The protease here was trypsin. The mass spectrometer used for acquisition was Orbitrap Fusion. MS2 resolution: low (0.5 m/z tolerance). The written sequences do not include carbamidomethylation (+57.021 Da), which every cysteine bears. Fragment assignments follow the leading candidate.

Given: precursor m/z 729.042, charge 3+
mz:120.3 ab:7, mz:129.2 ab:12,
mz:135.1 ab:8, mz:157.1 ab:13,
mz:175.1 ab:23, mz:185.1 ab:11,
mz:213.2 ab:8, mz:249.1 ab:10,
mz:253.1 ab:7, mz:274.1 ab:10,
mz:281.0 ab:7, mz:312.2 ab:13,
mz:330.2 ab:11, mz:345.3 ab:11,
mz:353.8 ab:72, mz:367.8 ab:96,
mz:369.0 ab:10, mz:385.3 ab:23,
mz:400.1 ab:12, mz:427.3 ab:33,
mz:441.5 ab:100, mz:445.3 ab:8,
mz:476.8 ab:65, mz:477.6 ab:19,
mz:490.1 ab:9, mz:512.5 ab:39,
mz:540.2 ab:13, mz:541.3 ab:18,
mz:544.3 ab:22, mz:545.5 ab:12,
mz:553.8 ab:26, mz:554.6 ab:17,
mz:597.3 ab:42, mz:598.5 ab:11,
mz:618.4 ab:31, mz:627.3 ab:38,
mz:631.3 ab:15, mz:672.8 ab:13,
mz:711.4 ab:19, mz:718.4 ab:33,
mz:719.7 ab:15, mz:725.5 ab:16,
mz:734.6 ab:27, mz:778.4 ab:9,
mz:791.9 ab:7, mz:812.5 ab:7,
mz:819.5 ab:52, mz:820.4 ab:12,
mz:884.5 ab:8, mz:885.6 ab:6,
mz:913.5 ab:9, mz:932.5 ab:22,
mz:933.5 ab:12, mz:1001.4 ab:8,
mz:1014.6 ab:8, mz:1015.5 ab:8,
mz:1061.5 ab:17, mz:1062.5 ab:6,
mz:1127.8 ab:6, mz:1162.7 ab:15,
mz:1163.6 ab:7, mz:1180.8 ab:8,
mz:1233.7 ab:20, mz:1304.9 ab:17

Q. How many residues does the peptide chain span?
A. 22 amino acid residues.

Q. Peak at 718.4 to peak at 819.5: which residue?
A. The residue mass of threonine (T) is 101.0, which matches the gap of 101.1.

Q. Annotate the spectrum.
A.
m/z 120.3: immonium F
m/z 157.1: y1-H2O+
m/z 175.1: y1+
m/z 253.1: b2-NH3+
m/z 367.8: b8++
m/z 441.5: b9++
m/z 476.8: b10++
m/z 490.1: b15+++
m/z 512.5: b11++
m/z 540.2: b6+
m/z 544.3: y5+
m/z 597.3: b7+
m/z 598.5: b7+ iso1
m/z 618.4: b13-H2O++
m/z 627.3: b13++
m/z 631.3: y6+
m/z 718.4: y7+
m/z 725.5: b15-H2O++
m/z 734.6: b8+ or b15++
m/z 778.4: b16++
m/z 812.5: b17-H2O++
m/z 819.5: y8+
m/z 820.4: y8+ iso1
m/z 932.5: y9+
m/z 933.5: y9+ iso1
m/z 1061.5: y10+
m/z 1062.5: y10+ iso1
m/z 1162.7: y11+
m/z 1163.6: y11+ iso1
m/z 1233.7: y12+
m/z 1304.9: y13+

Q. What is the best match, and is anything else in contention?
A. LRGAAAGHFAATEITSSPGSQR, probability 99%